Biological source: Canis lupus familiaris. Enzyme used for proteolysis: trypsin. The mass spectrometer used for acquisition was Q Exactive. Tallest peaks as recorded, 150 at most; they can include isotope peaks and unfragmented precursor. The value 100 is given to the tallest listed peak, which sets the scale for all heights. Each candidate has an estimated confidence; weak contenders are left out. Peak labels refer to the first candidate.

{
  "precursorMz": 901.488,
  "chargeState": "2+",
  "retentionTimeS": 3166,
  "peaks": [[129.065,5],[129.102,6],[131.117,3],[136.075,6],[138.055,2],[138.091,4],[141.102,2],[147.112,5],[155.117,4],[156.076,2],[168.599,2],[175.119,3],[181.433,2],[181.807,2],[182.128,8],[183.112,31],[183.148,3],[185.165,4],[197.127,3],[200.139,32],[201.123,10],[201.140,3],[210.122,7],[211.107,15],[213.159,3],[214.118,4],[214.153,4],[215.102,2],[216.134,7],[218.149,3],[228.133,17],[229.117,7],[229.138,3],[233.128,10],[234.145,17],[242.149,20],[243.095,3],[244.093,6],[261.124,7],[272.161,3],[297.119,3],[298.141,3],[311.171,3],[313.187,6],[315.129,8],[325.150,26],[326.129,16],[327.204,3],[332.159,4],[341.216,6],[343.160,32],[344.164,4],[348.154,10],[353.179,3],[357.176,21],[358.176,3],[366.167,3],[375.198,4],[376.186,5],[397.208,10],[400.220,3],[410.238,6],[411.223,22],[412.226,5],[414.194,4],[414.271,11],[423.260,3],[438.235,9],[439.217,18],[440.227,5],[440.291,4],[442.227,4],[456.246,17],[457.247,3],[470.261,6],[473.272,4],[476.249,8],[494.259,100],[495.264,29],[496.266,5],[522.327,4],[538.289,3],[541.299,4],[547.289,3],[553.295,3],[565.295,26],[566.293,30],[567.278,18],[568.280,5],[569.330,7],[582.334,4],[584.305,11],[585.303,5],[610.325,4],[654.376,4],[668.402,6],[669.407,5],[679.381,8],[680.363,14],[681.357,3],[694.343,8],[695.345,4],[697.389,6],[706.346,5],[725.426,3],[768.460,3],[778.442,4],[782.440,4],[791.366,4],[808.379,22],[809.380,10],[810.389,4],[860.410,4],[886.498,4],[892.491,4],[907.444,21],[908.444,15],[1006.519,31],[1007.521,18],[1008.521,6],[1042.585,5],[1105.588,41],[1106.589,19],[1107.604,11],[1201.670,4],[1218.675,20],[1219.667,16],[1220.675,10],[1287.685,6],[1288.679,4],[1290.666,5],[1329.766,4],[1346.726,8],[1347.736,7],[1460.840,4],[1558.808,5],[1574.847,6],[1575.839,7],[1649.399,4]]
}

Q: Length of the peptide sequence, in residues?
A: Residues: 16.

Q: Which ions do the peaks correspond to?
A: 147.112 [y1 +K] | 234.145 [y2 +S] | 397.208 [y3 +Y] | 494.259 [y4 +P] | 565.295 [y5 +A] | 694.343 [y6 +E] | 808.379 [y7 +N] | 907.444 [y8 +V] | 1006.519 [y9 +V] | 1105.588 [y10 +V] | 553.295 [y10++] | 1218.675 [y11 +I] | 1346.726 [y12 +Q] | 1574.847 [y14 +DL] | 228.133 [b2 +QV] | 343.160 [b3 +D] | 456.246 [b4 +L] | 584.305 [b5 +Q] | 697.389 [b6 +I] | 129.102 [y1-H2O] | 216.134 [y2-H2O] | 476.249 [y4-H2O] | 547.289 [y5-H2O] | 791.366 [y7-NH3] | 210.122 [b2-H2O] | 211.107 [b2-NH3] | 325.150 [b3-H2O] | 326.129 [b3-NH3] | 438.235 [b4-H2O] | 439.217 [b4-NH3] | 566.293 [b5-H2O] | 567.278 [b5-NH3] | 679.381 [b6-H2O] | 680.363 [b6-NH3] | 778.442 [b7-H2O] | 200.139 [a2] | 892.491 [parent-H2O++] | 185.165 [int IV-CO] | 201.123 [int DL-CO] | 213.159 [int IV] | 214.118 [int VN] | 214.153 [int LQ-CO] | 215.102 [int VD] | 229.117 [int DL] | 233.128 [int PY-CO] | 242.149 [int LQ] | 244.093 [int NE] | 261.124 [int PY] | 297.119 [int NEA-H2O] | 298.141 [int EAP] | 313.187 [int VVN] | 315.129 [int NEA] | 332.159 [int APY] | 341.216 [int QIV] | 348.154 [int PYS] | 357.176 [int DLQ] | 442.227 [int VVNE] | 470.261 [int DLQI] | 136.075 [imm Y] | 201.140 [a2 isotope] | 229.138 [b2 isotope] | 344.164 [b3 isotope] | 358.176 [int DLQ isotope] | 457.247 [b4 isotope] | 495.264 [y4 isotope] | 496.266 [y4 2nd isotope] | 568.280 [b5-NH3 isotope] | 585.303 [b5 isotope] | 695.345 [y6 isotope] | 809.380 [y7 isotope] | 810.389 [y7 2nd isotope] | 908.444 [y8 isotope] | 1007.521 [y9 isotope] | 1008.521 [y9 2nd isotope] | 1106.589 [y10 isotope] | 1347.736 [y12 isotope] | 1575.839 [y14 isotope]

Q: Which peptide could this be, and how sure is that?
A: QVDLQIVVVNEAPYSK (confident, 99%)

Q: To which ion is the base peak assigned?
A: m/z 494.259 corresponds to y4, i.e. the last 4 residues (PYSK), charge 1+.

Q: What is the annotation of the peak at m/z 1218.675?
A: The ion observed at m/z 1218.675 is y11. It represents the last 11 residues (IVVVNEAPYSK), charge 1+.

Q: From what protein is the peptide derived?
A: Desmocollin 1 (DSC2, A0A8C0LTT0), residues 429 to 444; it is shared, with other genes numbering 1.

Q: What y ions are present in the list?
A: y1, y2, y3, y4, y5, y6, y7, y8, y9, y10, y11, y12 and y14.